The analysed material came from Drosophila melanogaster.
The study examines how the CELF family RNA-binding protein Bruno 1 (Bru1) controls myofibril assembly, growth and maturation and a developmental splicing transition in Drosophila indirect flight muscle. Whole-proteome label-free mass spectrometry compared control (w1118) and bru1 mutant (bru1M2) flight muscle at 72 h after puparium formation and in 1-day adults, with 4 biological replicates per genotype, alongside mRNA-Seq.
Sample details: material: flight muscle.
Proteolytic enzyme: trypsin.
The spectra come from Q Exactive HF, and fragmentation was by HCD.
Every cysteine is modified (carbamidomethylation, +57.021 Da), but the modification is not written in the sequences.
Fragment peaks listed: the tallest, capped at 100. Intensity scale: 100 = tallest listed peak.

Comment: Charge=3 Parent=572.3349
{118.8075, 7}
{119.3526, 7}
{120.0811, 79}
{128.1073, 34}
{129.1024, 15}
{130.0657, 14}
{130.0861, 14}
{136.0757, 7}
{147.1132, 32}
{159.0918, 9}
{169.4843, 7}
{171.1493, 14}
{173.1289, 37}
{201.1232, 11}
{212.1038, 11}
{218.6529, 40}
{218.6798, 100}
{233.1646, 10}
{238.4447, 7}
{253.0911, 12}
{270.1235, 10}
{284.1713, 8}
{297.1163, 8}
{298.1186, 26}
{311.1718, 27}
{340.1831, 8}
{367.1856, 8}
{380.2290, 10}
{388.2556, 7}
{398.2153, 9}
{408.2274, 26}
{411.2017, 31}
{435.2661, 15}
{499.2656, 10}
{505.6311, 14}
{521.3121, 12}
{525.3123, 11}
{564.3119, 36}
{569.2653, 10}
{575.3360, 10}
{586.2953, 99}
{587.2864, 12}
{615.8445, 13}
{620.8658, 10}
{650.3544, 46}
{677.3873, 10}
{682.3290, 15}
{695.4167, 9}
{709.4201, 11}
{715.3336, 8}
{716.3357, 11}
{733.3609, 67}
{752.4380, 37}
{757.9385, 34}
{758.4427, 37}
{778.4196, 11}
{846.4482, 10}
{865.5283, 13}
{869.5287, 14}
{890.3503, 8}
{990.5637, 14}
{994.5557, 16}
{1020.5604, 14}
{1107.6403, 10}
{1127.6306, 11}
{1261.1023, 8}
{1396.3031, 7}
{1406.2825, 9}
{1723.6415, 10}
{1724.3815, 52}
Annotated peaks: y1 +K (147.1132); y3 +IQ (388.2556); y4 +H (525.3123); y6 +GI (695.4167); y7 +G (752.4380); y8 +L (865.5283); y9 +E (994.5557); y10 +I (1107.6403); y13++ +PNV (709.4201); y14++ +P (757.9385); b2 +VT (201.1232); b10 (1020.5604); y1-H2O (129.1024); y1-NH3 (130.0861); a2 (173.1289); y14++ 13C (758.4427)
Leading candidate: VTPPNVIELGGIHIQK [0.99]
Elemental formula: C78H131N21O22
Calculated mass: 1713.9778 Da
Mass error: +3.0 ppm
Intensity explained: 22%
Cleavages seen: 10 of 15
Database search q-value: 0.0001
Measured neutral mass: 1713.983 Da
Residues the ladder does not order: V1-T2, P4-V6, G11-I12, I14-Q15